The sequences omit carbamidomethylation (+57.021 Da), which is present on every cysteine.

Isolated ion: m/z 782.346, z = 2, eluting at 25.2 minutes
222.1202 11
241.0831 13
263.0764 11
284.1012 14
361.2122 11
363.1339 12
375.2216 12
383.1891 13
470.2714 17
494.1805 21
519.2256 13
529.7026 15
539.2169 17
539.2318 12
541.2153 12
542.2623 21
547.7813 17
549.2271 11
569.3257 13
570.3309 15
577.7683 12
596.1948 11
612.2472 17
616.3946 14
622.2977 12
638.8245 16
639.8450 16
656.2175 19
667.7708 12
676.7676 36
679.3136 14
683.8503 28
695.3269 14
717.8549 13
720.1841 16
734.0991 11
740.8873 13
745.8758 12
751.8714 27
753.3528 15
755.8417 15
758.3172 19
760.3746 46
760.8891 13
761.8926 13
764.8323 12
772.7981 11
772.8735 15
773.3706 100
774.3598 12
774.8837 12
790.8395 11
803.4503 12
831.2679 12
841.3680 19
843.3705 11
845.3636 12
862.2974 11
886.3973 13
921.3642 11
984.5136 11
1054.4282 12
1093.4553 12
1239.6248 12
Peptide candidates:
1. VLEEDHYGMEDVK (0.50)
2. other (0.50)
Precursor neutral mass: 1562.677 Da
Peaks accounted for:
y3	361.2122
y11-NH3++	667.7708
y7	841.3680
b7	886.3973
y9	1093.4553

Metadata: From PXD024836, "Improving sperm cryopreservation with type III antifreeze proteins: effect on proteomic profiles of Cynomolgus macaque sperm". Recorded for this sample: organism: Macaca fascicularis; material: sperm. The sample was digested using trypsin. These spectra were measured on timsTOF Pro.